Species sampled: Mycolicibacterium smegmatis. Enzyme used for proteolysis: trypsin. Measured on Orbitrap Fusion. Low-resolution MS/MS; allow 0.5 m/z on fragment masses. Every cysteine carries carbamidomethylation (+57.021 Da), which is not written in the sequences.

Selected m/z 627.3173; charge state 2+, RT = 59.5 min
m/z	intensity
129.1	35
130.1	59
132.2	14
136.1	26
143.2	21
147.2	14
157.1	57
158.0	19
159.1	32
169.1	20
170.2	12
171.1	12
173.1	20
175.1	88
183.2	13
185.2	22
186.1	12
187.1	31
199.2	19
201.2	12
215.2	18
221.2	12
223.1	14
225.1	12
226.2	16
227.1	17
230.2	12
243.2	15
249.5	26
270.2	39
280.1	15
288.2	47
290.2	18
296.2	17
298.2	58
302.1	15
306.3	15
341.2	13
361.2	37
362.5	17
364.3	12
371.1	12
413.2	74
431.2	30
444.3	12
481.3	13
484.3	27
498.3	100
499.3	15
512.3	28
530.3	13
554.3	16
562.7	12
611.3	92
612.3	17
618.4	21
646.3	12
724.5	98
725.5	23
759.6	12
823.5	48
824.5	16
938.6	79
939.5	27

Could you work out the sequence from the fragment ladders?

The precursor's neutral mass is 1252.620 Da, given m/z 627.3173 and charge 2+.

y ions in order from the C-terminus, measured from water plus a proton (19.018):
y1 175.1: +156.1 = R
y2 290.2: +115.1 = D
y3 361.2: +71.0 = A
y4 498.3: +137.1 = H
y5 611.3: +113.0 = L/I
y6 724.5: +113.2 = L/I
y7 823.5: +99.0 = V
y8 938.6: +115.1 = D
From the final y ion to the full peptide (MH+): 315.0 = possibly E + W

b ladder (N-terminus first), start = proton (1.007):
b? 431.2: +430.2 = residues not identified by this step
b? 530.3: +99.1 = V

Partial sequence: [gap 315.0]DVLLHADR. L is written for L/I.

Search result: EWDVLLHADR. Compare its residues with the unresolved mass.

EW weighs 315.122, for the gap of 315.0.
Whole peptide: calculated 1252.620 Da, measured 1252.620.

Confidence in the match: 0.99
Fragment annotation: 157.1 y1-H2O, 159.1 imm(W), 175.1 y1, 288.2 a2, 290.2 y2, 298.2 b2-H2O, 306.3 y5++, 361.2 y3, 413.2 b3-H2O, 431.2 b3, 481.3 y4-NH3, 498.3 y4, 499.3 y4 13C, 512.3 b4-H2O, 530.3 b4, 611.3 y5, 612.3 y5 13C, 618.4 prec-H2O++, 724.5 y6, 725.5 y6 13C, 823.5 y7, 824.5 y7 13C, 938.6 y8, 939.5 y8 13C